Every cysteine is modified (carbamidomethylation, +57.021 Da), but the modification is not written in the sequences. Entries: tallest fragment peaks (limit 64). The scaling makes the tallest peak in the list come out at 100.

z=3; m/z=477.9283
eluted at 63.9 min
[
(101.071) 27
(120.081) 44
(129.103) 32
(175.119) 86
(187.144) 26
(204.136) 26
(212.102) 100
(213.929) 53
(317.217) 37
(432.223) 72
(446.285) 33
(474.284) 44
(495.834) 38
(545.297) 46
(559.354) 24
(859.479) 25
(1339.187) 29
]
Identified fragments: 175.119 [y1], 432.223 [y3], 545.297 [y4], 120.081 [Imm-F], 474.284 [b4], 446.285 [a4], 101.071 [Imm-Q]
Proposed sequence: RLGFLDGQIQER
ID confidence: 0.90
Lower-ranked matches: n/a
Mods: none | Chemical formula: C62H102N20O19 | Theoretical neutral mass: 1430.7630 Da | Bond coverage: 4 of 11

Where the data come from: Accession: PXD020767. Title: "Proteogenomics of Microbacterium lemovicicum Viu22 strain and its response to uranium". Species of origin: Microbacterium sp. LEw-1055. The sample: strain: Viu22. Peptides were produced with trypsin as the protease. Note that the instrument was Q Exactive HF.